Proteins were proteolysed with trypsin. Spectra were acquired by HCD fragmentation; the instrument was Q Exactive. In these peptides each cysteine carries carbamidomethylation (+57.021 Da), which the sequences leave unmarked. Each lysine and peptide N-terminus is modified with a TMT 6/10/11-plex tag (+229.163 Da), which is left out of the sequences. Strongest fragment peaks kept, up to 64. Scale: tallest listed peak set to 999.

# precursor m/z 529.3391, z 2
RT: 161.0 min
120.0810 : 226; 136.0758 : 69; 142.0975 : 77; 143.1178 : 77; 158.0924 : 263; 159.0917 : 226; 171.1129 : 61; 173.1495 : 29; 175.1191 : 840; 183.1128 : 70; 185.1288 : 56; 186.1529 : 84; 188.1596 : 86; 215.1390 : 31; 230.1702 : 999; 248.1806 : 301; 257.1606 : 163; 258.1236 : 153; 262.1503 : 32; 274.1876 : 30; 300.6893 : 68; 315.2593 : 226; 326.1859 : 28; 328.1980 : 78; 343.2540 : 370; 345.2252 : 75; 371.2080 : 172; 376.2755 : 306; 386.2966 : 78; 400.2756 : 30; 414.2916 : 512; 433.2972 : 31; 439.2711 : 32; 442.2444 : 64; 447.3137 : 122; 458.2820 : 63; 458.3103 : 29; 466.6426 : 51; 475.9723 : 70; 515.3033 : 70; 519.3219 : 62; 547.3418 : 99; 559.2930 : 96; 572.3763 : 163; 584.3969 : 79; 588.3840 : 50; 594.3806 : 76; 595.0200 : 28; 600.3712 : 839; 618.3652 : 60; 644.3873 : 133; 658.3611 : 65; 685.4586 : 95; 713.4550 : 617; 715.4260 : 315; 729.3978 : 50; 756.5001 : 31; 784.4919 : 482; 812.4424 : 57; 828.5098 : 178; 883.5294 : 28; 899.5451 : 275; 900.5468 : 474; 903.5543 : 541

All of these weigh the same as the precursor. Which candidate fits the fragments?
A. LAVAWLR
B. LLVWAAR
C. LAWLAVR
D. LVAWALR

LAWLAVR (C). Looking at matched b and y ions, we get 6 for A, 3 for B, 11 for C and 3 for D.

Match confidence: almost certain
Fragment matches:
internal AV-28 143.12
y1-17 158.09
immonium W 159.09
internal AV 171.11
y1 175.12
internal LA 185.13
whole tag 230.17
y2-17 257.16
internal AW 258.12
y2 274.19
a1 315.26
y3-17 328.20
b1 343.25
y3 345.23
internal AWL 371.21
a2 386.30
b2 414.29
internal AWLA 442.24
y4 458.31
a3 572.38
b3 600.37
y5 644.39
a4 685.46
b4 713.46
y6 715.43
a5 756.50
b5 784.49